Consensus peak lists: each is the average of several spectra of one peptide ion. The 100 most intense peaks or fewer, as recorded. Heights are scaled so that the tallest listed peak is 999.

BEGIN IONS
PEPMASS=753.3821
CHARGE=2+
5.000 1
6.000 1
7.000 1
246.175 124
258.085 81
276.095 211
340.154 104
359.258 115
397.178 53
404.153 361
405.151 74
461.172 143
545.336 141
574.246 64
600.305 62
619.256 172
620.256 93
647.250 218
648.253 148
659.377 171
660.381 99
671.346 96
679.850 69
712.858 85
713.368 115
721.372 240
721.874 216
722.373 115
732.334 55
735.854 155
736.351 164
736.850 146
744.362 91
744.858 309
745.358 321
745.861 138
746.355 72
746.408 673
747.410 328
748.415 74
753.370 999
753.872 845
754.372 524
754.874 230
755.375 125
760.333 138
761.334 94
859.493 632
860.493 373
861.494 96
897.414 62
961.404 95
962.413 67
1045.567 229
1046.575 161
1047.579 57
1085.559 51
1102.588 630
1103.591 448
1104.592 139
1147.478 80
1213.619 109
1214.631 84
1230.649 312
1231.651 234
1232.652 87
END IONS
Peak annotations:
y2: 246.175
b2-H2O: 258.085
b2: 276.095
b3-CH4SO: 340.154
y3: 359.258
b4-CH4SO: 397.178
b3: 404.153
b3 isotope: 405.151
b4: 461.172
y4: 545.336
a5: 619.256
a5 isotope: 620.256
b5: 647.250
b5 isotope: 648.253
y5: 659.377
y5 isotope: 660.381
y11-NH3++: 671.346
y11++: 679.850
p-CH4SO++: 721.372
p-CH4SO++ isotope: 721.874
p-CH4SO++ 2nd isotope: 722.373
a6: 732.334
p-H2O++: 744.362
p-NH3++: 744.858
p-NH3++ isotope: 745.358
p-NH3++ 2nd isotope: 745.861
p-NH3++ 3rd isotope: 746.355
y6: 746.408
y6 isotope: 747.410
y6 2nd isotope: 748.415
p++: 753.370
p++ isotope: 753.872
p++ 2nd isotope: 754.372
p++ 3rd isotope: 754.874
b6: 760.333
b6 isotope: 761.334
y7: 859.493
y7 isotope: 860.493
y7 2nd isotope: 861.494
b8-CH4SO: 897.414
b8: 961.404
b8 isotope: 962.413
y8: 1045.567
y8 isotope: 1046.575
y8 2nd isotope: 1047.579
y9-NH3: 1085.559
y9: 1102.588
y9 isotope: 1103.591
y9 2nd isotope: 1104.592
b9: 1147.478
y10-NH3: 1213.619
y10-NH3 isotope: 1214.631
y10: 1230.649
y10 isotope: 1231.651
y10 2nd isotope: 1232.652
Hits:
  M(+15.99)QQGWLSNWLVK: 99%
Calculated monoisotopic mass: 1504.7497 Da
Bond coverage: 10 of 11
Source protein: NAD(P)H-quinone oxidoreductase subunit J, chloroplastic (ndhJ, P19124)
Residues: 1-12
Organism: Zea mays
Stretches of unproven order: V11-K12

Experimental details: The biological source of the sample is Zea mays. Fragmentation used: CID.